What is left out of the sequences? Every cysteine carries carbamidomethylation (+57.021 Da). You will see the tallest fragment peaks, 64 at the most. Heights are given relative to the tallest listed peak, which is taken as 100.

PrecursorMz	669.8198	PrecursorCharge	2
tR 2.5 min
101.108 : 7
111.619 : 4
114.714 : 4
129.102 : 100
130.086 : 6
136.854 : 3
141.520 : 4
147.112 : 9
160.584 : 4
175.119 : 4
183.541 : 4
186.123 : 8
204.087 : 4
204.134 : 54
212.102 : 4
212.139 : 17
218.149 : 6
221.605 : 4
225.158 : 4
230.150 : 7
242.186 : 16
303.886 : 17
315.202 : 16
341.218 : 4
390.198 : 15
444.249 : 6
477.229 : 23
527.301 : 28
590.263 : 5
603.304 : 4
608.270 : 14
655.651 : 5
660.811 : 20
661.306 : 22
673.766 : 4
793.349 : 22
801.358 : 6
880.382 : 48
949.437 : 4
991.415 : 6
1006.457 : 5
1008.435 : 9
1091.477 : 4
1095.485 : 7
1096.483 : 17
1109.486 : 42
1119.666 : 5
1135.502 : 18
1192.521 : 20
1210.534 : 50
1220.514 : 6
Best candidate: KTTQSGQMSGEGK
Probability correct: 0.99
PTMs: none; Chemical formula: C52H91N17O22S; Calculated monoisotopic mass: 1337.6245 Da; Bond coverage: 12 of 12; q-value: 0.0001; Protein match: Cleavage and polyadenylation specificity factor subunit 6 (CPSF6, Q16630); Position in protein: 173-185; Organism: Homo sapiens; Residues whose order the peaks leave open: none
Labelled peaks: 147.11 y1 +K, 204.13 y2 +G, 390.20 y4 +GE, 477.23 y5 +S, 608.27 y6 +M, 793.35 y8 +GQ, 880.38 y9 +S, 1008.44 y10 +Q, 1109.49 y11 +T, 1210.53 y12 +T, 230.15 b2 +KT, 603.30 b6, 949.44 b9 +QMS, 1006.46 b10 +G, 1135.50 b11 +E, 1192.52 b12 +G, 129.10 y1-H2O, 130.09 y1-NH3, 186.12 y2-H2O, 590.26 y6-H2O, 991.42 y10-NH3, 1091.48 y11-H2O, 212.14 b2-H2O, 101.11 a1, 660.81 prec-H2O^2, 661.31 prec-NH3^2

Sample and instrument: The sample derives from Homo sapiens. The sample: material: right atrium biopsy; clinical group: mitral valve regurgitation; fraction: 2. Proteins were cut into peptides with trypsin. Data were collected with HCD fragmentation on Q Exactive.